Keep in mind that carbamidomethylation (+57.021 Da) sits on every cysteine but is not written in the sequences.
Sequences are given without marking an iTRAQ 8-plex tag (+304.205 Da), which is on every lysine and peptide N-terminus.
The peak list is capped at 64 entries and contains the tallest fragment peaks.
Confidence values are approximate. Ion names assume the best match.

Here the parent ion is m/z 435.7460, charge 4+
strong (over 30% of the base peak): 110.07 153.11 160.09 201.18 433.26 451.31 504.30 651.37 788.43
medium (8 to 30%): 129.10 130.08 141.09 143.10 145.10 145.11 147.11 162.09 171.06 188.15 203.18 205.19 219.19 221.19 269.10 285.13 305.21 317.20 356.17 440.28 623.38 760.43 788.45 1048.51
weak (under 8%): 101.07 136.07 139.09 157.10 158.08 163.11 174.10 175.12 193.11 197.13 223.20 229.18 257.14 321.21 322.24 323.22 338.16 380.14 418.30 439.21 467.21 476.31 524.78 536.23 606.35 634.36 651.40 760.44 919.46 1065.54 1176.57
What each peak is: 451.31 y1+ +K; 433.26 b1+ +Q; 504.30 b2+ +A; 651.37 b3+ +F; 788.43 b4+ +H; 919.46 b5+ +M; 1048.51 b6+ +E; 1176.57 b7+ +Q; 476.31 a2+; 623.38 a3+; 760.43 a4+; 257.14 int(FH-CO); 269.10 int(HM); 285.13 int(FH); 356.17 int(AFH); 101.07 Imm-Q; 110.07 Imm-H; 305.21 intact tag
Top candidate: QAFHMEQLK - firm
Modified residues: only the fixed ones | Calculated mass: 1738.9650 Da | Bond coverage: 8 of 8 | Protein match: SWI/SNF complex subunit SMARCC2 (Smarcc2, Q6PDG5) | Protein positions: 932-940 | Taxon: Mus musculus | Observed mass: 1738.955 Da

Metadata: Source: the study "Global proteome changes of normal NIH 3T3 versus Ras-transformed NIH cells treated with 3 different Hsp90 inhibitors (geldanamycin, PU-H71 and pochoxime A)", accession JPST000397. Taxonomy: Mus musculus. The sample: material: cultured fibroblast cells; time: 24 h treatment; medium: DMEM with 10% fetal bovine serum; mixed in run: normal NIH-3T3 and Ras-transformed NIH-3T3 cells treated with vehicle (DMSO), geldanamycin, PU-H71 or pochoxime A. Protease for the digest: trypsin. Measurements were performed with TripleTOF 5600 as the instrument.